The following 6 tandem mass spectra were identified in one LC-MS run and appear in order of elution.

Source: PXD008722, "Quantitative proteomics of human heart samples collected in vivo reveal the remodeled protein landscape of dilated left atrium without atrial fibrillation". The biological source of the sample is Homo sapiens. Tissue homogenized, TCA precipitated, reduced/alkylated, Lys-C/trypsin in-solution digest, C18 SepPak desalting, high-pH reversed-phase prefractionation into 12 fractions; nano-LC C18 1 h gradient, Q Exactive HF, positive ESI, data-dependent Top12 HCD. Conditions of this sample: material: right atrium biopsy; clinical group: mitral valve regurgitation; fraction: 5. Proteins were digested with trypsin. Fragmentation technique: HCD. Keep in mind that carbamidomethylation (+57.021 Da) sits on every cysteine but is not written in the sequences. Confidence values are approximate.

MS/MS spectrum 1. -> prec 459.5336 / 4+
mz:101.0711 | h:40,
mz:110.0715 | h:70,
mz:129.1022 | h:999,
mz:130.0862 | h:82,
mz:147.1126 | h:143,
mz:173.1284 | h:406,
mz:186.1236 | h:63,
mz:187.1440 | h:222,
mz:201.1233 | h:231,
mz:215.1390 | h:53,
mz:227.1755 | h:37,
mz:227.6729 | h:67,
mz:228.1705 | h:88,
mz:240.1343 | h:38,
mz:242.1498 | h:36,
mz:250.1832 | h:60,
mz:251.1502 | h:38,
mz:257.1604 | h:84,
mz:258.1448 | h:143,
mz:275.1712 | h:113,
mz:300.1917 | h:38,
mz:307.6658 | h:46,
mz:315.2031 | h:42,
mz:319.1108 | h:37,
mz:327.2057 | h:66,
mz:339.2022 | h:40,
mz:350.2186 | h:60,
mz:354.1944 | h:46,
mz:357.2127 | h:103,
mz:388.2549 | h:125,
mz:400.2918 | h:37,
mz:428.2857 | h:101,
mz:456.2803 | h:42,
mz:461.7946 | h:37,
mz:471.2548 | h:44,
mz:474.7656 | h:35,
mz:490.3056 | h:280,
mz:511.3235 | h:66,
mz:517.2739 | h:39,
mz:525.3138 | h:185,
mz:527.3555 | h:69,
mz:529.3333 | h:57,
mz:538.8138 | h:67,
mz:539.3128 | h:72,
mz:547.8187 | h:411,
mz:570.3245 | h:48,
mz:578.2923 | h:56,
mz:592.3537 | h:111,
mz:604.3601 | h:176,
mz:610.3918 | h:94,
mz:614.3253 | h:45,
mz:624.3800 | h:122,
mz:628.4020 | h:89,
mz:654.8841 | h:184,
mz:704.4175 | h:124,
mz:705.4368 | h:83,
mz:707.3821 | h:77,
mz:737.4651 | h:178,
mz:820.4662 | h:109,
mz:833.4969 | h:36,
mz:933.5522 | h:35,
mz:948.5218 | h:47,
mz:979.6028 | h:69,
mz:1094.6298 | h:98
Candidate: VKSIVTLDGGKLVHLQK [almost certain]
PTMs: none; Calculated monoisotopic mass: 1834.1040 Da; Protein: Fatty acid-binding protein, heart (FABP3, P05413); Residues: 81-97; Organism: Homo sapiens; Observed mass: 1834.105 Da
Interpreted peaks:
immonium Q: 101.07
immonium H: 110.07
y1-H2O: 129.10
y1-NH3: 130.09
y1: 147.11
SI-CO internal: 173.13
GK internal: 186.12
TL-CO internal: 187.14
SI internal: 201.12
TL internal: 215.14
b2: 228.17
LQ internal: 242.15
HL internal: 251.15
y2-H2O: 257.16
y2-NH3: 258.14
y2: 275.17
SIV internal: 300.19
b3: 315.20
y9+++: 327.21
LVH internal: 350.22
y3: 388.25
a4: 400.29
b4: 428.29
y8++: 461.79
y9++: 490.31
y4: 525.31
b5: 527.36
y10-H2O++: 538.81
y10-H2O++ isotope: 539.31
y10++: 547.82
y11++: 604.36
b6-H2O: 610.39
y5: 624.38
b6: 628.40
y12++: 654.88
y13++: 704.42
y6: 737.47
y9: 979.60
y10: 1094.63

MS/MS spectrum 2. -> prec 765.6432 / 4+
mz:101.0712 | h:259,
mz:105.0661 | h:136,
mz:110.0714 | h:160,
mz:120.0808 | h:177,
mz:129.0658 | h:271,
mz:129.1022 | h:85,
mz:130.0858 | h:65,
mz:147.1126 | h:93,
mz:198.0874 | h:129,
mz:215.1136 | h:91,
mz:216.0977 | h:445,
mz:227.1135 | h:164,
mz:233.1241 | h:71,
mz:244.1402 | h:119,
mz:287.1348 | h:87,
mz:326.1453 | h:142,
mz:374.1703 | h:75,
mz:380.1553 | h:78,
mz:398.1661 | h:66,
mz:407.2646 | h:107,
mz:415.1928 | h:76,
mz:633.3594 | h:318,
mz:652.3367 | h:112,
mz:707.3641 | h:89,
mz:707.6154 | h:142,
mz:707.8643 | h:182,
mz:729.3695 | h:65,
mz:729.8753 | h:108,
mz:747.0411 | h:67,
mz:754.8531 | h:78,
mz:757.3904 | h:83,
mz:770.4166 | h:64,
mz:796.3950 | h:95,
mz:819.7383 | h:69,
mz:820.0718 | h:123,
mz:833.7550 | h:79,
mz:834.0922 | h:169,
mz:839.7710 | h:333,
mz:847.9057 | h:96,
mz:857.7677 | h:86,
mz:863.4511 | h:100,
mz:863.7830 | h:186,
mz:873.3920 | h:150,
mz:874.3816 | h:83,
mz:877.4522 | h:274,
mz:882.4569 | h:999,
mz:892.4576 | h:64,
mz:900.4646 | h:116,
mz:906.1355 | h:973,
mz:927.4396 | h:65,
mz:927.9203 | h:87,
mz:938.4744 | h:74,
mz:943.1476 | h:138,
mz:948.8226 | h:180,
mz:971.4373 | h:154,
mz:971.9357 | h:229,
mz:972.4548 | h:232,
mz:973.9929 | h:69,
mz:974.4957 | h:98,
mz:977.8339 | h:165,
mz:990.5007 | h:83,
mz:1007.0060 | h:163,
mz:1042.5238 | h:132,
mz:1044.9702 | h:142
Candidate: GASQAGAPQGRVPEARPNSMVVEHPEFLK [highly likely]
PTMs: none; Calculated monoisotopic mass: 3058.5407 Da; Protein: Gelsolin (GSN, P06396); Residues: 33-61; Organism: Homo sapiens; Observed mass: 3058.544 Da
Interpreted peaks:
a2: 101.07
immonium H: 110.07
immonium F: 120.08
b2: 129.07
y1-H2O: 129.10
y1-NH3: 130.09
y1: 147.11
b3-H2O: 198.09
b3: 216.10
ASQ internal: 287.13
b4-H2O: 326.15
PEF internal: 374.17
b5-NH3: 398.17
y3: 407.26
b5: 415.19
y5: 633.36
y6: 770.42
y22+++: 839.77
y23+++: 863.45
y23+++ isotope: 863.78
y15++: 877.45
y24+++: 882.46
y25+++: 906.14
y26+++: 948.82
y27+++: 977.83
y17++: 990.50

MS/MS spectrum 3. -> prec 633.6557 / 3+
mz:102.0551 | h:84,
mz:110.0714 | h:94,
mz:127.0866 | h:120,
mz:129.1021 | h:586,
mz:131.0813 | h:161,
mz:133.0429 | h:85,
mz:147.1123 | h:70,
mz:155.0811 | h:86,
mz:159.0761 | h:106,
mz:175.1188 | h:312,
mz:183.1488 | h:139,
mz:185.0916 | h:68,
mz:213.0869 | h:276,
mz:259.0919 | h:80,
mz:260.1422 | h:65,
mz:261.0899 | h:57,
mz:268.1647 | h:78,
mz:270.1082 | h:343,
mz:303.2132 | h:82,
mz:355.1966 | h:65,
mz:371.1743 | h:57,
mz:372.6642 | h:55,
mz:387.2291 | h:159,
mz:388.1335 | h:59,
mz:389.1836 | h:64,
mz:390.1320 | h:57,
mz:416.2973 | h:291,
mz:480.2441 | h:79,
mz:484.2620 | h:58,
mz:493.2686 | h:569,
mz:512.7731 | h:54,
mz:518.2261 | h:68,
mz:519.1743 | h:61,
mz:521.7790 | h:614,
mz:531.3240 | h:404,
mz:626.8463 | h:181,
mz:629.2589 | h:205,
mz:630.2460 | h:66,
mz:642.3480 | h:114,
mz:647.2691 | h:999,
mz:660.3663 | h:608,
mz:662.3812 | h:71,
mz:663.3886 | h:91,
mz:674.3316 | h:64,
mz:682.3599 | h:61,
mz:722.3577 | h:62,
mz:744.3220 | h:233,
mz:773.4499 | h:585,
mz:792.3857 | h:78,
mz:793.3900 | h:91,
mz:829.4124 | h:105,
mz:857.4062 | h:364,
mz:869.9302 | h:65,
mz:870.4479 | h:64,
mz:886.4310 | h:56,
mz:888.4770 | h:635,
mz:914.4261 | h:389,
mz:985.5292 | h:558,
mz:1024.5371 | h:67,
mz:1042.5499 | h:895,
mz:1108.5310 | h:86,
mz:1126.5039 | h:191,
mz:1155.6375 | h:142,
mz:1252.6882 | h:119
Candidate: KMEEEPLGPDLEDLKR [almost certain]
PTMs: none; Calculated monoisotopic mass: 1897.9455 Da; Protein: Dystrophin (DMD, P11532); Residues: 473-488; Organism: Homo sapiens; Observed mass: 1897.945 Da
Interpreted peaks:
immonium E: 102.06
GP-CO internal: 127.09
GP internal: 155.08
y1: 175.12
PD-CO internal: 185.09
PD internal: 213.09
EE internal: 259.09
b2: 260.14
ME internal: 261.09
PLG internal: 268.16
GPD internal: 270.11
y2: 303.21
b3-H2O: 371.17
b6++: 372.66
y6++: 387.23
EEE internal: 388.13
b3: 389.18
MEE internal: 390.13
y3: 416.30
PLGPD internal: 480.24
y8-H2O++: 484.26
y8++: 493.27
y9-H2O++: 512.77
b4: 518.23
MEEE internal: 519.17
y9++: 521.78
y4: 531.32
y11++: 626.85
b5-H2O: 629.26
b5-NH3: 630.25
b5: 647.27
y5: 660.37
y12-H2O++: 682.36
b6: 744.32
y6: 773.45
a7: 829.41
b7: 857.41
a8: 886.43
y7: 888.48
b8: 914.43
y8: 985.53
y9-H2O: 1024.54
y9: 1042.55
b10: 1126.50
y10: 1155.64
y11: 1252.69

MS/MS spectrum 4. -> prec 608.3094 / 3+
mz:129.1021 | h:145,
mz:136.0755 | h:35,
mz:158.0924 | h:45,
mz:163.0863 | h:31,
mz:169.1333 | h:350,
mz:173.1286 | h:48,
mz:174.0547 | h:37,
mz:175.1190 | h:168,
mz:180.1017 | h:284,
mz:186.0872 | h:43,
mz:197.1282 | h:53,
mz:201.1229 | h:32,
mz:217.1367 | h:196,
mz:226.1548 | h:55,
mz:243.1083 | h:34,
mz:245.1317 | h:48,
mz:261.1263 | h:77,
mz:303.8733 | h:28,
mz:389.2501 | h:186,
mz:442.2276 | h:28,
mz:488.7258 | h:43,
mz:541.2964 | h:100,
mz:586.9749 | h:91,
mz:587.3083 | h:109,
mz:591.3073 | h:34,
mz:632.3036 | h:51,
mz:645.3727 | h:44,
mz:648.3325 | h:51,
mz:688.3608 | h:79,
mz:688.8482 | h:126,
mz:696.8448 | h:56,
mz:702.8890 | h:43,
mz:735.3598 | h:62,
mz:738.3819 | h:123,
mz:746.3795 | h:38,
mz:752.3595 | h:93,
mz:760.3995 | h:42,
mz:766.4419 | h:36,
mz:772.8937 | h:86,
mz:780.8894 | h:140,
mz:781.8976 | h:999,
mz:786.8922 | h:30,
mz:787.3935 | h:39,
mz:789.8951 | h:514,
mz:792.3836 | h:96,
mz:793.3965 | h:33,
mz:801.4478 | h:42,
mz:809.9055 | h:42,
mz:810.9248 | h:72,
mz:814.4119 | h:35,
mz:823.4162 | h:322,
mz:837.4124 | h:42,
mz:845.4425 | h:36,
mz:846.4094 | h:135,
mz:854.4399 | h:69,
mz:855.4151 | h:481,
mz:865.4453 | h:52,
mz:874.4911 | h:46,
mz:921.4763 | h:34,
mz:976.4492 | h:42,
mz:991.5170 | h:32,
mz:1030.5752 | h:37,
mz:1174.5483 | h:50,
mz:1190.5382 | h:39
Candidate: IM[Oxidation]SVIREWGSGSDTLR [almost certain]
PTMs: oxidation on M2; Calculated monoisotopic mass: 1821.9043 Da; Protein: Sarcoplasmic/endoplasmic reticulum calcium ATPase 2 (ATP2A2, P16615); Residues: 544-559; Organism: Homo sapiens; Observed mass: 1821.906 Da
Interpreted peaks:
y1-NH3: 158.09
y1: 175.12
b2-CH4SO: 197.13
b2: 261.13
y3: 389.25
parent-CH4SO+++: 586.97
parent-CH4SO+++ isotope: 587.31
y5: 591.31
y11++: 632.30
y6: 648.33
y12++: 688.85
y7: 735.36
y13++: 738.38
y14-H2O++: 772.89
y14++: 781.90
y8: 792.38
y15-CH4SO++: 823.42
y15-H2O++: 846.41
y15++: 855.42

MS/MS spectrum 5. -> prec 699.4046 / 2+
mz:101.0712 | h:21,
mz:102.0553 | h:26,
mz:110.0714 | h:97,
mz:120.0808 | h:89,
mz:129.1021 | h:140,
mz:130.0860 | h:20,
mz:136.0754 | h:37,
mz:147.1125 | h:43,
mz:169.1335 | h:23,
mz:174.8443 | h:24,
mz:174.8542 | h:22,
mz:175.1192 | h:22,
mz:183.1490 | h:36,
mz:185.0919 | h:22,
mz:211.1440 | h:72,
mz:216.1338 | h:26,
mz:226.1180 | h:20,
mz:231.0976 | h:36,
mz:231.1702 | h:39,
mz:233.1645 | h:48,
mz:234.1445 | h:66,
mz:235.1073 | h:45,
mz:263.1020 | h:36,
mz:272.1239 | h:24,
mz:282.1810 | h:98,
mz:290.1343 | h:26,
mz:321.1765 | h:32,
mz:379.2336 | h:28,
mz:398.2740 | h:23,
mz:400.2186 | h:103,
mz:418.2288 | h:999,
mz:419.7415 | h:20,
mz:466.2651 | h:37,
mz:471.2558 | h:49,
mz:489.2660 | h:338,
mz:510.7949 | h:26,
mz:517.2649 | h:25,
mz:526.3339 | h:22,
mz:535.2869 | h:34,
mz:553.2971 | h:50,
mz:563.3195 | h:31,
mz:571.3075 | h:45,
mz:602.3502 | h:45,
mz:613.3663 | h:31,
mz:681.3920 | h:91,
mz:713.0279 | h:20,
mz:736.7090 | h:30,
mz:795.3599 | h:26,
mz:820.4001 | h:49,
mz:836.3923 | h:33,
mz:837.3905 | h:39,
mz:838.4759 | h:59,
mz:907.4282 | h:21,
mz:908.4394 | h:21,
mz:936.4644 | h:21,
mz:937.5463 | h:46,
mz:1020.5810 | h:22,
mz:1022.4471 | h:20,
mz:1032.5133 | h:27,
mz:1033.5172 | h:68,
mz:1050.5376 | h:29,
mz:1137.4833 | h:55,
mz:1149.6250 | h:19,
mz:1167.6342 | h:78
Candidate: KAVVQSPQVTEVL [highly likely]
PTMs: none; Calculated monoisotopic mass: 1396.7926 Da; Protein: MAP7 domain-containing protein 1 (MAP7D1, Q3KQU3); Residues: 829-841; Organism: Homo sapiens; Observed mass: 1396.795 Da
Interpreted peaks:
immonium Q: 101.07
immonium E: 102.06
y2: 231.17
b3-NH3: 282.18
b4: 398.27
b8++: 419.74
b10-H2O++: 510.79
b5: 526.33
b6: 613.37
b8: 838.48
b9: 937.55
b10-H2O: 1020.58
b11-H2O: 1149.63
b11: 1167.63

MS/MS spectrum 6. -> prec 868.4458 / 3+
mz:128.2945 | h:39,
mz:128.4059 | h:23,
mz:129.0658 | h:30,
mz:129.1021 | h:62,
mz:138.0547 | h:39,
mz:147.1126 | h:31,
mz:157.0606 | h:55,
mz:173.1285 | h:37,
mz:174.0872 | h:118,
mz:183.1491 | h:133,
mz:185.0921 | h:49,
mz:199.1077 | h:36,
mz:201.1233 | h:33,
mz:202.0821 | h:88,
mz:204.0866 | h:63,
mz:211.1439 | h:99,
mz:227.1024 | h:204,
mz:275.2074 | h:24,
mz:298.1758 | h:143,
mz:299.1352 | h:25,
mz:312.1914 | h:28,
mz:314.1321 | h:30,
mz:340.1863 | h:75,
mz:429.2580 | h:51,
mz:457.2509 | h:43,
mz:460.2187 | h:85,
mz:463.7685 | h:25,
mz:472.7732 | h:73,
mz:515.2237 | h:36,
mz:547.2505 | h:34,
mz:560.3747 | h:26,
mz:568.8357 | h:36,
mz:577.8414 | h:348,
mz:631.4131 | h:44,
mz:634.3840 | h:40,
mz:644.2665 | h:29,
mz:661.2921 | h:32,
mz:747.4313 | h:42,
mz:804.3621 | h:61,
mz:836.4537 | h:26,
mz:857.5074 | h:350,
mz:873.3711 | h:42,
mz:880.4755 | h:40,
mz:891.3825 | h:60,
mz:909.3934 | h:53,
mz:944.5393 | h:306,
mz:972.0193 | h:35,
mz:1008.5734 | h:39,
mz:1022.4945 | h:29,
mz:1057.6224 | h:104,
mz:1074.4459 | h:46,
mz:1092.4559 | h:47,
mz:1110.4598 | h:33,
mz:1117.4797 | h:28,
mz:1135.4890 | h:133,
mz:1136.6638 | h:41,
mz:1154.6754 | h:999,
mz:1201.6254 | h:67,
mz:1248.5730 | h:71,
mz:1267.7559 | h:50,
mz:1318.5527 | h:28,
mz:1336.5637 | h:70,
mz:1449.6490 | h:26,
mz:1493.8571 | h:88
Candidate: NSPSFQSTSSSPEIPLSPEATLAKK [almost certain]
PTMs: none; Calculated monoisotopic mass: 2602.3126 Da; Protein: Nascent polypeptide-associated complex subunit alpha, muscle-specific form (NACA, E9PAV3); Residues: 569-593; Organism: Homo sapiens; Observed mass: 2602.316 Da
Interpreted peaks:
y1-H2O: 129.10
y1: 147.11
LS-CO internal: 173.13
a2: 174.09
IP-CO internal: 183.15
SP internal: 185.09
PE-CO internal: 199.11
LS internal: 201.12
b2: 202.08
IP internal: 211.14
PE internal: 227.10
y2: 275.21
PLS internal: 298.18
b3: 299.14
SPE internal: 314.13
PEI internal: 340.19
y8++: 429.26
PSFQ internal: 460.22
y9-H2O++: 463.77
y9++: 472.77
b5-H2O: 515.22
PSFQS internal: 547.25
y5: 560.37
y11-H2O++: 568.84
y11++: 577.84
y6: 631.41
y12++: 634.38
b6-NH3: 644.27
b6: 661.29
y14++: 747.43
y8: 857.51
y9: 944.54
y19++: 972.02
y10: 1057.62
b11-H2O: 1092.46
b11: 1110.46
y11-H2O: 1136.66
y11: 1154.68
y23++: 1201.63
y12: 1267.76
b13-H2O: 1318.55
b13: 1336.56
b14: 1449.65
y14: 1493.86